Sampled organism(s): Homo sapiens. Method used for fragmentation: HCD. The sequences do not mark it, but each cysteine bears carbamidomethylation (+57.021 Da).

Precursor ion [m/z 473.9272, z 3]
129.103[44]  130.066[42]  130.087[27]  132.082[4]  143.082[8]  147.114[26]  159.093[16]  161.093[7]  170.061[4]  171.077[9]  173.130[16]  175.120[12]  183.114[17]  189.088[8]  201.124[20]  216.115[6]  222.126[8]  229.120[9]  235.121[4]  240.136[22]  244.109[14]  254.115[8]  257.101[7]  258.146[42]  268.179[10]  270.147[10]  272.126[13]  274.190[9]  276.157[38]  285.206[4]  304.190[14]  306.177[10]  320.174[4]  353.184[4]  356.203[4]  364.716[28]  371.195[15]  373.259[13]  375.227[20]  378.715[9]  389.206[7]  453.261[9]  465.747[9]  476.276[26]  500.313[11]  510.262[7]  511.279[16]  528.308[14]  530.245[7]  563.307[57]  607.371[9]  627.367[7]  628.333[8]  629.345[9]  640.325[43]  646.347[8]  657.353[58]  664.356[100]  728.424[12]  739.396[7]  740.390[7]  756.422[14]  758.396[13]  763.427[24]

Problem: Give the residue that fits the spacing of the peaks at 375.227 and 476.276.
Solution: For a gap of 101.049, the match is threonine (T), with residue mass 101.048.

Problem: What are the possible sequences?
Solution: KRGWEVTSTVEK 99%

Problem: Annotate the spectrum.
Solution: 147.114 y1 +K; 276.157 y2 +E; 375.227 y3 +V; 476.276 y4 +T; 563.307 y5 +S; 664.356 y6 +T; 763.427 y7 +V; 646.347 y11^2; 285.206 b2 +KR; 528.308 b4 +GW; 657.353 b5 +E; 756.422 b6 +V; 378.715 b6^2; 129.103 y1-H2O; 130.087 y1-NH3; 258.146 y2-H2O; 268.179 b2-NH3; 511.279 b4-NH3; 640.325 b5-NH3; 320.174 b5-H2O^2; 739.396 b6-NH3; 628.333 b11-H2O^2; 500.313 a4; 728.424 a6; 161.093 internal TS-CO; 171.077 internal TS-H2O; 173.130 internal VT-CO; 183.114 internal VT-H2O; 189.088 internal TS; 201.124 internal VT; 216.115 internal GW-CO; 229.120 internal EV; 244.109 internal GW; 389.206 internal VTST; 159.093 imm(W)

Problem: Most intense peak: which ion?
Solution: Ion: y6. m/z: 664.356. Corresponds to the last 6 residues (TSTVEK), charge 1+.